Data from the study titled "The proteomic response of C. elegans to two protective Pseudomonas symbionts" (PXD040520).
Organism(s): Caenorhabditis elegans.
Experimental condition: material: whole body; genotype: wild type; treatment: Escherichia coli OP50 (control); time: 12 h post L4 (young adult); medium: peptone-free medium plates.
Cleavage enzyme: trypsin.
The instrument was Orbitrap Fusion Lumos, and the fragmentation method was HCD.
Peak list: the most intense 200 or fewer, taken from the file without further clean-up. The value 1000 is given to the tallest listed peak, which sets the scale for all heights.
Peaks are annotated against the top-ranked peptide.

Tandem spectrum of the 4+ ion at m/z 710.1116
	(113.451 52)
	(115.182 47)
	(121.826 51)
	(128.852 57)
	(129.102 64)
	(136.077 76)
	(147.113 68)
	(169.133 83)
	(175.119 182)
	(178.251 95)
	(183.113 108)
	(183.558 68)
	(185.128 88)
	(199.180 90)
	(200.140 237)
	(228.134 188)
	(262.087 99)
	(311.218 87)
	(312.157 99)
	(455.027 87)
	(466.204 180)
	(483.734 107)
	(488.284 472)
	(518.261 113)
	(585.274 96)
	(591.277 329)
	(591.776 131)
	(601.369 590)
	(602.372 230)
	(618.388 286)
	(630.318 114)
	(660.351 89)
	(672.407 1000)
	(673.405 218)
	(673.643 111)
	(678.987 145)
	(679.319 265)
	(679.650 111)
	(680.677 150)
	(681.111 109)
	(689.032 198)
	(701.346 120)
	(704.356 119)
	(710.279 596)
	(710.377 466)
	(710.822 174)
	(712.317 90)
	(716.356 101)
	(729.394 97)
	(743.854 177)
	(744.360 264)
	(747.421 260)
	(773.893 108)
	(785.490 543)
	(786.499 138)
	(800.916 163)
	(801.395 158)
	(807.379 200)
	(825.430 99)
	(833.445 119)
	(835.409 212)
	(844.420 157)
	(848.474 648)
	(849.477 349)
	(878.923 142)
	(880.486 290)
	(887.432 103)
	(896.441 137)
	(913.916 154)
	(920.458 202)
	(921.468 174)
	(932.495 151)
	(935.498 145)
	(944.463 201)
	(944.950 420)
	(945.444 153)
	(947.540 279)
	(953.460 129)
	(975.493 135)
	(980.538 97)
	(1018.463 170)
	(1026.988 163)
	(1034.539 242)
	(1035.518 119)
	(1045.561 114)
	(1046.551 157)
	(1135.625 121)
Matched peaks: 175.119 -> y1 +R | 488.284 -> y4 +ALE | 601.369 -> y5 +I | 672.407 -> y6 +A | 785.490 -> y7 +L | 228.134 -> b2 +QV | 896.441 -> b17++ | 953.460 -> b18++ +N | 1026.988 -> b19++ +M(ox) | 716.356 -> y13-NH3++ | 800.916 -> y15-H2O++ | 743.854 -> b14-H2O++ | 887.432 -> b17-H2O++ | 944.463 -> b18-H2O++ | 944.950 -> b18-NH3++ | 1018.463 -> b19-NH3++ | 200.140 -> a2 | 185.128 -> internal LA | 262.087 -> internal NM(ox) | 602.372 -> y5 isotope | 673.405 -> y6 isotope | 744.360 -> b14-H2O++ isotope | 786.499 -> y7 isotope | 945.444 -> b18-NH3++ isotope
Peptide call: QVADEFGVHVHGIDLSSNM(ox)LAIALER [90%]
PTMs: oxidation on M19 | Molecular formula: C123H197N35O40S | Precursor error: -0.2 ppm | Explained intensity: 38% | Bonds covered: 8 of 25 | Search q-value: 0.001 | Protein match: Phosphoethanolamine N-methyltransferase 2 (pmt-2, Q22993) | Location: 241-266 | Taxon: Caenorhabditis elegans | Measured neutral mass: 2836.417 Da | Order not fixed by the main ion series: Q1-V2, A3-S17, A23-E25